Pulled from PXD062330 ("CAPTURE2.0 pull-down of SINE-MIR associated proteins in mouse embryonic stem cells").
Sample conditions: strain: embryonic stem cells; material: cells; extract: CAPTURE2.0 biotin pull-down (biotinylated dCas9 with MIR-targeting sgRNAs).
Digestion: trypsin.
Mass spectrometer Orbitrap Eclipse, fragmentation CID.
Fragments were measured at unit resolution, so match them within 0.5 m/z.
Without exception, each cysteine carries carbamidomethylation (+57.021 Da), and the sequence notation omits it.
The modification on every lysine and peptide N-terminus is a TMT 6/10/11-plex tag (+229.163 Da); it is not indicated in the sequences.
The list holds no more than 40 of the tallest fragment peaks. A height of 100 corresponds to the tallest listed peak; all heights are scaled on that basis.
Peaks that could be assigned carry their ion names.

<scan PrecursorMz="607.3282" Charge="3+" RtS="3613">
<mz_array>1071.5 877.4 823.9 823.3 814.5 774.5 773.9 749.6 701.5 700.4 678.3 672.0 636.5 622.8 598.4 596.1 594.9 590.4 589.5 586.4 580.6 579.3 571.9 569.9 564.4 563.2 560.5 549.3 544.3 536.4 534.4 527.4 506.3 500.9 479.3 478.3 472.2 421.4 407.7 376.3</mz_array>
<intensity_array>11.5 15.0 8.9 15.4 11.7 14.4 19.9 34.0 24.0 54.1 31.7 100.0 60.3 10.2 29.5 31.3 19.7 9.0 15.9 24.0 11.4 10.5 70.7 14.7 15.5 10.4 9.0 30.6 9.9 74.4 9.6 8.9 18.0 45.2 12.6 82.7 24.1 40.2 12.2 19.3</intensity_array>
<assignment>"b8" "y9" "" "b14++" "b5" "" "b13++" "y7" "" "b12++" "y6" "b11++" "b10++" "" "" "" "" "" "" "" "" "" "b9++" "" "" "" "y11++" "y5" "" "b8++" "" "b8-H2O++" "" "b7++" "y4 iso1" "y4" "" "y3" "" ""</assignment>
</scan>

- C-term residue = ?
  Arginine, i.e. R.

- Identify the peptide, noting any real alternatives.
  ETLQLEGAAEAGFVR, confident